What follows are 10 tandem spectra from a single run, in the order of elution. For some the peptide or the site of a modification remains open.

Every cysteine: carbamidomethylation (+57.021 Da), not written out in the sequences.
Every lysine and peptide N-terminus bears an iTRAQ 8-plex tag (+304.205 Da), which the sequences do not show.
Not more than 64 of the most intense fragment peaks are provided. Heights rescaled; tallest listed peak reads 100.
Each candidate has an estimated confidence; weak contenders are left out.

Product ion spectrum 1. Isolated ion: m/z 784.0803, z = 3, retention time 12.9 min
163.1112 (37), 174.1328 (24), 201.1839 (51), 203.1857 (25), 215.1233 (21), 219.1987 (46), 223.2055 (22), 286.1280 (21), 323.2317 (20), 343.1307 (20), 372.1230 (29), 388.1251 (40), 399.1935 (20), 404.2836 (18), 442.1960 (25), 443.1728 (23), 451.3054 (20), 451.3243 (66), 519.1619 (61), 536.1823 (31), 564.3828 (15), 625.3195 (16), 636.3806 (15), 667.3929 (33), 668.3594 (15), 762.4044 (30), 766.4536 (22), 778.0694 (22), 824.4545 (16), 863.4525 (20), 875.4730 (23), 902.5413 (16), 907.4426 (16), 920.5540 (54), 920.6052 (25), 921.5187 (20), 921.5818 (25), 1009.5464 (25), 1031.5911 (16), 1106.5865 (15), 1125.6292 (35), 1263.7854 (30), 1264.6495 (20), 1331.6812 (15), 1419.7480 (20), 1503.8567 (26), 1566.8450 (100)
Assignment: unknown
Precursor neutral mass: 2349.219 Da

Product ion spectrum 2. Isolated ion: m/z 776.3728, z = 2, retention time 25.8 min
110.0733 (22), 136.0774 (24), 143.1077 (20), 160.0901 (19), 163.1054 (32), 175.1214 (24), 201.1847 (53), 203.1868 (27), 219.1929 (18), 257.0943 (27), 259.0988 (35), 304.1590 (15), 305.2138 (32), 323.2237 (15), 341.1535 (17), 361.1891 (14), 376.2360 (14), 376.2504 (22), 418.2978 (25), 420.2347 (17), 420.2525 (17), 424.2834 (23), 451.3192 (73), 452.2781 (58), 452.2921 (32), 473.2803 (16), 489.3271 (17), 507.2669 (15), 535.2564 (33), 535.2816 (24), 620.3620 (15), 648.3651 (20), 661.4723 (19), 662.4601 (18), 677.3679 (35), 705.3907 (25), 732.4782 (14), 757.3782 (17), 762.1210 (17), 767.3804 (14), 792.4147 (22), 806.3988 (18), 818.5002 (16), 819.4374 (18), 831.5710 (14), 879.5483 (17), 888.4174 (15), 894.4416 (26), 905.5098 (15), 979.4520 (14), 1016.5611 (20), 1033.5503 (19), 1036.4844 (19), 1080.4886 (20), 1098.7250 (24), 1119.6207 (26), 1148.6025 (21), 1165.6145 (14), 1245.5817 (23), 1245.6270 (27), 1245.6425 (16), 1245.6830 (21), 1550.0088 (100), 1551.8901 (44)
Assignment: no reliable match
Precursor neutral mass: 1550.731 Da

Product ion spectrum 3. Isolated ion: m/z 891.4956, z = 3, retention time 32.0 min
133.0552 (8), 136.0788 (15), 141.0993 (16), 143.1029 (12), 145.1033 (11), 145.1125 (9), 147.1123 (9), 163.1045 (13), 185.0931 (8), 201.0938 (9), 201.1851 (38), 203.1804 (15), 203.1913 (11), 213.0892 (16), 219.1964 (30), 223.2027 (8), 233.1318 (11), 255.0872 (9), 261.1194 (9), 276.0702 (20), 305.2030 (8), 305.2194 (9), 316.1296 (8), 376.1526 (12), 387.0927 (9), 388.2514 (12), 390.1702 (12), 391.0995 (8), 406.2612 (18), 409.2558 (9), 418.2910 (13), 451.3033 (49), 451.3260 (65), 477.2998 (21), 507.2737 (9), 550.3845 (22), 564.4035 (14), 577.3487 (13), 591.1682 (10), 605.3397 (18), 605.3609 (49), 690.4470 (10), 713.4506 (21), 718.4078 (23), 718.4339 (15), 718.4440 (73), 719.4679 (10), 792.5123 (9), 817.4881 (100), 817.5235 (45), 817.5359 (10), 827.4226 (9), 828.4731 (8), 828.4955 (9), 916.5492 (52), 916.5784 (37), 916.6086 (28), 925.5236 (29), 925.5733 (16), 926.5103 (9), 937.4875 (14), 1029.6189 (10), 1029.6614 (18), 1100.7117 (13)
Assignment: LDNAVGSFFAHFSTGRPLK (prob. 30%); alternatively none of these (prob. 70%)
Precursor neutral mass: 2671.465 Da
Fragment assignments:
418.2910,b1
451.3260,y1
564.4035,y2
605.3609,y8²⁺
718.4078,b4
817.4881,b5

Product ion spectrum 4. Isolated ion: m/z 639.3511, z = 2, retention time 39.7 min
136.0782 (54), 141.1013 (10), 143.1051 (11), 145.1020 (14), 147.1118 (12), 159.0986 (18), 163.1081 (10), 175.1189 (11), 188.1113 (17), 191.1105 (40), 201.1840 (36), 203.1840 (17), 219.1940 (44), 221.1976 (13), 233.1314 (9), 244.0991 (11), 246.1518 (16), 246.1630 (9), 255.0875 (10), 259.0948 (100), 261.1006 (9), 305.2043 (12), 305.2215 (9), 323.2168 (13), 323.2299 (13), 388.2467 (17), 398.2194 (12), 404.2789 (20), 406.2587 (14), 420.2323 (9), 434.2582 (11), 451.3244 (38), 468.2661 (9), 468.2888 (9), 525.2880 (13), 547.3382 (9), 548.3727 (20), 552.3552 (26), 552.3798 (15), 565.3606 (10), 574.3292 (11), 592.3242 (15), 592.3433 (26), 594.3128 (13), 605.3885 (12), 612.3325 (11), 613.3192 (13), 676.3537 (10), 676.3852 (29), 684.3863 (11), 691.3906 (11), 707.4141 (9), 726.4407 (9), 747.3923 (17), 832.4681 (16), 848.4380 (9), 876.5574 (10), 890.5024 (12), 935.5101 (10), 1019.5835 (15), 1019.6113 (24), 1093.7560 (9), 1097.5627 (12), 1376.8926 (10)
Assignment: no peptide assigned
Precursor neutral mass: 1276.688 Da

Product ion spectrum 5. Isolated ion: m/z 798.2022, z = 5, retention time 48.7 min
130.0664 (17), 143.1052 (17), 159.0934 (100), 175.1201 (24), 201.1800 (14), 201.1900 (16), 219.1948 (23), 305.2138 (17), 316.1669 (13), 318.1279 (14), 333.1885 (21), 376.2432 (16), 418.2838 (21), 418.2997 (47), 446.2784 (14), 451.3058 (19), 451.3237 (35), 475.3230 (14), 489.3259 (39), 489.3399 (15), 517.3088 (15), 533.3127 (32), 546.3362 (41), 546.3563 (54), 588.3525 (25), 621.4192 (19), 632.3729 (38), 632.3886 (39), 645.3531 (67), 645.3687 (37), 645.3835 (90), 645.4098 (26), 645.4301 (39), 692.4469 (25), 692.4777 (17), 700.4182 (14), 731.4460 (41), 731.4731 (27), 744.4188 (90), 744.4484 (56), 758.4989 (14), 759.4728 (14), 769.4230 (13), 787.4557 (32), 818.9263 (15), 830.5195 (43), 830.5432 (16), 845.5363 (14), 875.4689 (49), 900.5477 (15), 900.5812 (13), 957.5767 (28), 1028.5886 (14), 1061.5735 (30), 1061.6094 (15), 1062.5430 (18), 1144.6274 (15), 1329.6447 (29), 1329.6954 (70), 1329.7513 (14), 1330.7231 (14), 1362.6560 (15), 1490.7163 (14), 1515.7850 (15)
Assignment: LDVVVLEGDFNNEDDEGWTQEEFESHVVK (prob. 60%); alternatively none of these (prob. 40%)
Precursor neutral mass: 3985.975 Da
Fragment assignments:
159.0934,W immonium
305.2138,whole tag
418.2997,b1
451.3237,y1
632.3886,b3
731.4731,b4
818.9263,y11²⁺
830.5195,b5
Probably mixed in: LAGPGSLGADGEWMVGAAIGTR (3+), giving y1 175.1201, y3 333.1885, y5 517.3088, b3 546.3563, y7 645.3687, b7 900.5477, b12 1329.6954, y13 1362.6560, y15 1490.7163, b13 1515.7850

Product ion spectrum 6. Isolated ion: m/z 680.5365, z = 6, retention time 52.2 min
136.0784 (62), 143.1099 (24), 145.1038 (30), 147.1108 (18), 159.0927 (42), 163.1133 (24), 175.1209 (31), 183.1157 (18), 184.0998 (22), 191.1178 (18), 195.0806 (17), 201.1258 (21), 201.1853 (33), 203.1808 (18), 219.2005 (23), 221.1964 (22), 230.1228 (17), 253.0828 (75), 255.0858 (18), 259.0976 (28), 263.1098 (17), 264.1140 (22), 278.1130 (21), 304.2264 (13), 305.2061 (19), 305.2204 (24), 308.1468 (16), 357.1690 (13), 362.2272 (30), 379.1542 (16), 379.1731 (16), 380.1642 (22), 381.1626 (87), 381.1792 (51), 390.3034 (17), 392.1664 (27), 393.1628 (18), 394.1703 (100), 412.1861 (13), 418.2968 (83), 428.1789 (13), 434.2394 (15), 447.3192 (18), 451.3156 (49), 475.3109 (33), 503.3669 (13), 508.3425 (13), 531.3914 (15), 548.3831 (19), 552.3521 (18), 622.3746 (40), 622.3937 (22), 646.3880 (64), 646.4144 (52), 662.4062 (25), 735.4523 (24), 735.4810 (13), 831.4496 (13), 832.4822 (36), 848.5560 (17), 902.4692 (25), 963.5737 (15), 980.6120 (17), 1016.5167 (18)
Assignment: unknown
Precursor neutral mass: 4077.175 Da

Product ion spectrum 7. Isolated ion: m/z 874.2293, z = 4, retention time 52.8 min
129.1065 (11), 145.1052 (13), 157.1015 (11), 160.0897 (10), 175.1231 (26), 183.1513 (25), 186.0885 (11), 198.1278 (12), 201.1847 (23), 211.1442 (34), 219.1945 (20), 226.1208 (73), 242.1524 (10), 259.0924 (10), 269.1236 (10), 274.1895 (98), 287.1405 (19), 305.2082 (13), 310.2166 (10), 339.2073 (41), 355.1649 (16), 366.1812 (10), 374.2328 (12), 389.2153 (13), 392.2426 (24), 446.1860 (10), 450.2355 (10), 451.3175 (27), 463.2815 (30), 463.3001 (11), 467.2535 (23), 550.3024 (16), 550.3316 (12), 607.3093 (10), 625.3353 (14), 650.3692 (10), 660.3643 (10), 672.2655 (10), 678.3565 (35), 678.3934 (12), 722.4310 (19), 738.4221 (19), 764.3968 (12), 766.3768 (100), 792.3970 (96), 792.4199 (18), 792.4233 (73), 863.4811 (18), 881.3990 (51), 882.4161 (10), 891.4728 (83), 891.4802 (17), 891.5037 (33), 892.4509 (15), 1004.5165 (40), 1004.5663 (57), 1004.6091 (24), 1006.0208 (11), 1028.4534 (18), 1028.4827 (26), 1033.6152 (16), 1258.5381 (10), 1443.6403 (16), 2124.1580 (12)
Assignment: unidentified
Precursor neutral mass: 3492.888 Da

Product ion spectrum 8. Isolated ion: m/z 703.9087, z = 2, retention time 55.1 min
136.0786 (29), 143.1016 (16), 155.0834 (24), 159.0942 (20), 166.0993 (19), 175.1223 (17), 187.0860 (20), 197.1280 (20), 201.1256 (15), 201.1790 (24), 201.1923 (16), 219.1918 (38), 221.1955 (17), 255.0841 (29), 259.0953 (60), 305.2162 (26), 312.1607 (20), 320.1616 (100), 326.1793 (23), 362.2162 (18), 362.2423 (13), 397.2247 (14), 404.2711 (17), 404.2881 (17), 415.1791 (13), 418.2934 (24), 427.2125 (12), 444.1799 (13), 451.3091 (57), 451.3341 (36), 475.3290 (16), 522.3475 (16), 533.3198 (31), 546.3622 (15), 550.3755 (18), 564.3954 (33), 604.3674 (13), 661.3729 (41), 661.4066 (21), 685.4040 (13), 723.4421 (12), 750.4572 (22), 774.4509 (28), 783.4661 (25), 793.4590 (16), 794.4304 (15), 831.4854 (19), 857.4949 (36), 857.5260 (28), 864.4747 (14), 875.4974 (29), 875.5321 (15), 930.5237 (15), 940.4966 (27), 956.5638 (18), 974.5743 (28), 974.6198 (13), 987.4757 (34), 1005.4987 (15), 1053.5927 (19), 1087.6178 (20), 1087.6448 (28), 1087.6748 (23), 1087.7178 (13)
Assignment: GIADLTVLPGF (prob. 70%); alternatively none of these (prob. 30%)
Precursor neutral mass: 1405.803 Da
Fragment assignments:
320.1616,y3
546.3622,b3
661.3729,b4
774.4509,b5
857.4949,b6-H2O
875.4974,b6
956.5638,b7-H2O
974.5743,b7
1087.6748,b8

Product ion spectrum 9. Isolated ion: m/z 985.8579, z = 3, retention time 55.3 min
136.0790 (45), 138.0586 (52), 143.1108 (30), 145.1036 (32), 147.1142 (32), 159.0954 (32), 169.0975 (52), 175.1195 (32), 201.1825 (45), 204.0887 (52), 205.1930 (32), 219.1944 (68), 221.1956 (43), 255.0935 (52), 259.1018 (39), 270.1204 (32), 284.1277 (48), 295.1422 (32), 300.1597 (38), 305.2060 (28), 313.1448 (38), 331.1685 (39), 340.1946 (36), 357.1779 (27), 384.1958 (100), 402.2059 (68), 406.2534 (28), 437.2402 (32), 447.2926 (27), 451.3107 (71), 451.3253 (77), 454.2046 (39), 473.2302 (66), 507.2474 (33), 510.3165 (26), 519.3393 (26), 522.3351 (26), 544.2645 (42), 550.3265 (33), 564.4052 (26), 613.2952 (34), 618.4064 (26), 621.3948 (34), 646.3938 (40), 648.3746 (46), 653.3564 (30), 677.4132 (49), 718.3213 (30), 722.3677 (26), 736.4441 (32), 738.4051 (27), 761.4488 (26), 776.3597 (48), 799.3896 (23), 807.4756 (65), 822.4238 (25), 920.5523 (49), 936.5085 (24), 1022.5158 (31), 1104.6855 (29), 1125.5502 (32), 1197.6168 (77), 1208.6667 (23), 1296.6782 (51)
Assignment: unknown
Precursor neutral mass: 2954.552 Da

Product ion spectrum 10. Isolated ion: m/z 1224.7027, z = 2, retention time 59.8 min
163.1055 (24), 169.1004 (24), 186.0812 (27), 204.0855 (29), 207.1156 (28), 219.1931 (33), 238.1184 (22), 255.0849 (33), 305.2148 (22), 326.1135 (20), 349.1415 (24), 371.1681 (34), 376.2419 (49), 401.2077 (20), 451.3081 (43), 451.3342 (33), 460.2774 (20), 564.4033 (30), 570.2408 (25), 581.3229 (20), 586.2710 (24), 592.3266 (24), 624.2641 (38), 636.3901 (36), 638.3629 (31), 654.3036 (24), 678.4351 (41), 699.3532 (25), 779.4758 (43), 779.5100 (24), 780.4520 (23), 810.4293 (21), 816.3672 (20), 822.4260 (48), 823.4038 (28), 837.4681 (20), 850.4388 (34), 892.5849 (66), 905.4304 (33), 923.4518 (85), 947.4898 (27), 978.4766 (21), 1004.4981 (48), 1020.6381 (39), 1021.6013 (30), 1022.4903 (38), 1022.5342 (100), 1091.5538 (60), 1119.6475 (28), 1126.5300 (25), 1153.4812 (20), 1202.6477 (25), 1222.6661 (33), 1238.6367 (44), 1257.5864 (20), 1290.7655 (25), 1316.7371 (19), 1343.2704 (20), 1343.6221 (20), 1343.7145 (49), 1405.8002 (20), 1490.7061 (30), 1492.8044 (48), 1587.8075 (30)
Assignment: no confident match
Precursor neutral mass: 2447.391 Da

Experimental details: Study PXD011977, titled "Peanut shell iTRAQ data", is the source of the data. Biological source: Arachis hypogaea. Experimental condition: run type: fraction series; material: shell; extract: high-pH reversed-phase peptide fraction; itraq channels: mixed treatment conditions. The proteins underwent trypsin digestion. MS instrument: TripleTOF 5600.